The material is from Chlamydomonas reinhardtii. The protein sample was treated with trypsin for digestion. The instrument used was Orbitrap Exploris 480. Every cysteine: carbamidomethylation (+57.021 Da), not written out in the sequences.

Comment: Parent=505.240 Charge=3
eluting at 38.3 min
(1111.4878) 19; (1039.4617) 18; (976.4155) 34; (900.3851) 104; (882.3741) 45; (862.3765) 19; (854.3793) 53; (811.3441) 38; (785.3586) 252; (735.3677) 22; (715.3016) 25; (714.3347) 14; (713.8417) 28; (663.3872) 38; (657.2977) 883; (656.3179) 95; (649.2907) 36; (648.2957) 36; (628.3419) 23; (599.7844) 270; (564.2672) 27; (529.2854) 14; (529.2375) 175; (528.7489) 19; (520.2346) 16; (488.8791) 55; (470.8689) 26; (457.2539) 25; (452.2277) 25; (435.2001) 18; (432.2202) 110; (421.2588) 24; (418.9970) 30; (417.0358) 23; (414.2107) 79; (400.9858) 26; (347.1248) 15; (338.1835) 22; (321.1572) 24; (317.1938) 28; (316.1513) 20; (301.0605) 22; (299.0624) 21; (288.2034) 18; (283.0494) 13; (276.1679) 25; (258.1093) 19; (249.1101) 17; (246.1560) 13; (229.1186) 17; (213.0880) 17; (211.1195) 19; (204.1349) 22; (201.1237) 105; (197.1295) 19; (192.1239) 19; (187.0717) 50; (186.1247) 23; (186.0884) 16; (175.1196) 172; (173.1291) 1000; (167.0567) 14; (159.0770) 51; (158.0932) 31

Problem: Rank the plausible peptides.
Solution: SIDAARDEGFNYR (99%)

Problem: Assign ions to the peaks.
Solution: y1-NH3 158.09 | int(DA-CO) 159.08 | a2 173.13 | y1 175.12 | int(DA) 187.07 | b2 201.12 | int(ID) 229.12 | int(DAA) 258.11 | b3 316.15 | y2-NH3 321.16 | y2 338.18 | int(DAAR) 414.21 | y3-NH3 435.20 | y3 452.23 | y8-NH3++ 520.23 | y8++ 528.75 | y9++ 564.27 | y10++ 599.78 | y11-H2O++ 648.30 | y5 656.32 | y11++ 657.30 | y12++ 713.84 | y6 785.36 | y7-H2O 882.37 | y7 900.39 | y8-NH3 1039.46